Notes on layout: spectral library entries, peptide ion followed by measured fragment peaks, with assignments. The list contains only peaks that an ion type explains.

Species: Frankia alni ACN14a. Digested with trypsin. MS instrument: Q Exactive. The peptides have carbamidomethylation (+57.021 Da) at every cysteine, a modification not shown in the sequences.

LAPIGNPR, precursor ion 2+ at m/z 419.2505
70.066[73] "imm P";86.097[53] "imm L/I";112.087[3] "imm R-NH3";141.103[4] "internal AP-CO";143.118[11] "internal IG-CO";
157.134[32] "a2+";169.098[3] "internal AP";171.113[4] "internal IG";175.119[16] "y1+";183.150[82] "internal PI-CO";
185.129[17] "b2+";211.144[17] "internal PI";255.146[8] "y2-NH3+";272.172[7] "y2+";327.190[98] "y6++";
382.209[3] "internal PIGN";386.215[3] "y3+";443.237[100] "y4+";556.321[42] "y5+";653.374[22] "y6+"
Reliability: near certain, 99%